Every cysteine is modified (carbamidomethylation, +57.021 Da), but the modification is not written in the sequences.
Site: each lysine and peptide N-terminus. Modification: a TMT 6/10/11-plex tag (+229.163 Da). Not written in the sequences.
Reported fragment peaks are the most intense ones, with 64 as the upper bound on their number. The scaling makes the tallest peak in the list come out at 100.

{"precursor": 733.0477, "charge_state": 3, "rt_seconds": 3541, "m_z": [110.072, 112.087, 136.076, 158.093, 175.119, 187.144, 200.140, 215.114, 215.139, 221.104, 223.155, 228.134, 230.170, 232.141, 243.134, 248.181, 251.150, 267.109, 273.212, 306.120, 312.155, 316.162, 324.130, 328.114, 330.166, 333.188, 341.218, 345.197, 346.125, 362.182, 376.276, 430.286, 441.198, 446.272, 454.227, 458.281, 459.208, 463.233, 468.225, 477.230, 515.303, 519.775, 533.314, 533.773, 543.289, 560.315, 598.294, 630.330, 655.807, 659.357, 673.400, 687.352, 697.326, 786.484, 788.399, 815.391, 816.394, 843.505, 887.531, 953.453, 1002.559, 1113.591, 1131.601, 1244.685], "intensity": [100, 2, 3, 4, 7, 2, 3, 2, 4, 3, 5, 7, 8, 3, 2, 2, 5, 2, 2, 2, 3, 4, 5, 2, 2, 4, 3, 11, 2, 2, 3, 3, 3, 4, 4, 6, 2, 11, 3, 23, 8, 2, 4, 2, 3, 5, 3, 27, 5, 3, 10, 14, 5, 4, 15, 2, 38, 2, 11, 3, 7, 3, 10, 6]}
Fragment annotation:
175.119  y1
232.141  y2
333.188  y3
446.272  y4
560.315  y5
673.400  y6
786.484  y7
887.531  y8
1002.559  y9
1131.601  y10
1244.685  y11
345.197  b1
458.281  b2
515.303  b3
630.330  b4
687.352  b5
816.394  b6
953.453  b7
477.230  b7(2+)
533.773  b8(2+)
598.294  b9(2+)
655.807  b10(2+)
158.093  y1-NH3
215.114  y2-NH3
316.162  y3-NH3
543.289  y5-NH3
1113.591  y10-H2O
468.225  b7-H2O(2+)
697.326  b11-H2O(2+)
430.286  a2
659.357  a5
788.399  a6
187.144  int(TI-CO)
200.140  int(LN-CO)
215.139  int(TI)
223.155  int(HL-CO)
228.134  int(LN)
243.134  int(LE)
251.150  int(HL)
267.109  int(EH)
306.120  int(GEH-H2O)
312.155  int(DTI-H2O)
324.130  int(GEH)
328.114  int(EDT-H2O)
330.166  int(DTI)
341.218  int(ILN)
346.125  int(EDT)
459.208  int(LEDT)
110.072  immonium H
112.087  immonium R-NH3
230.170  tag ion
Candidate sequences:
#1 DLGN[+0.9840]GEHLEDTILNITGR [99%]
Chemical formula: C90[13C]4H154N25[15N]O34
Error: -0.6 ppm
Share of listed intensity explained: 91%
Cleavages seen: 17 of 17
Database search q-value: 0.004
Taxon: Plasmodium falciparum
Observed mass: 2196.121 Da

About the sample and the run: The specimen is from Plasmodium falciparum. Protease used: trypsin. The peptide ions were fragmented by HCD; the mass spectrometer was Q Exactive.